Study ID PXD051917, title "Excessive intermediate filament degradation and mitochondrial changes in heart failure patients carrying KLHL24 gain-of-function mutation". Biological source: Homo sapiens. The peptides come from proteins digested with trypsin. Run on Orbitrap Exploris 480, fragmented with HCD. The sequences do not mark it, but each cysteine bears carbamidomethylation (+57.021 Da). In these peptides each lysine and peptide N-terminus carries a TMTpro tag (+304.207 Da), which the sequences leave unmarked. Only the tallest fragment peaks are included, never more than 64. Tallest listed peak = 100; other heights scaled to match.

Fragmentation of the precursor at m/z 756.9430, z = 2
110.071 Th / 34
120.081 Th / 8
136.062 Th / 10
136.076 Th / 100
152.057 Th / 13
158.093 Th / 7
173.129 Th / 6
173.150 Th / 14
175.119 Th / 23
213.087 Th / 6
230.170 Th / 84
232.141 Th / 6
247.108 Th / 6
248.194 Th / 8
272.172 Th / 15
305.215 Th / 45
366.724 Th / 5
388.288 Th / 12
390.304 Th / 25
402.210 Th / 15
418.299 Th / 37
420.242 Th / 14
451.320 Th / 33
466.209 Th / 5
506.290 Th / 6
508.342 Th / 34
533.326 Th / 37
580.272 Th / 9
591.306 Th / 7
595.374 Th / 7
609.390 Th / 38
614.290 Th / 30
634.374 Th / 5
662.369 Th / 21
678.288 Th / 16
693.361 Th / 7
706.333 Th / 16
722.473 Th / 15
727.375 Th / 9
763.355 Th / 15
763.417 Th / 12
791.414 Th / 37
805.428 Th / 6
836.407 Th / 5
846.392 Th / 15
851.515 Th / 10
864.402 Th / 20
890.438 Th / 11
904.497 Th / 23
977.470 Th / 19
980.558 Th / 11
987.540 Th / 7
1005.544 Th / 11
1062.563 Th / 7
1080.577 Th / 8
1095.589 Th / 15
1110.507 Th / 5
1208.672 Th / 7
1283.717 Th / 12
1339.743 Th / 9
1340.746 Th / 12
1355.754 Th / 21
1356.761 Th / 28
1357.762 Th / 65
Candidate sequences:
1. IDEELTGK, 0.99
PTMs: only the fixed ones
Intensity explained: 36%
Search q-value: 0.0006
Source protein: Nuclear pore complex protein Nup85 (NUP85, Q9BW27)
Taxon: Homo sapiens
Observed mass: 1511.871 Da
Order not fixed by the main ion series: none
Peak identities:
305.215 → cleaved tag
390.304 → a1
418.299 → b1
451.320 → y1
508.342 → y2
533.326 → b2
609.390 → y3
634.374 → a3
662.369 → b3
722.473 → y4
763.417 → a4
791.414 → b4
851.515 → y5
904.497 → b5
980.558 → y6
987.540 → b6-H2O
1005.544 → b6
1062.563 → b7
1095.589 → y7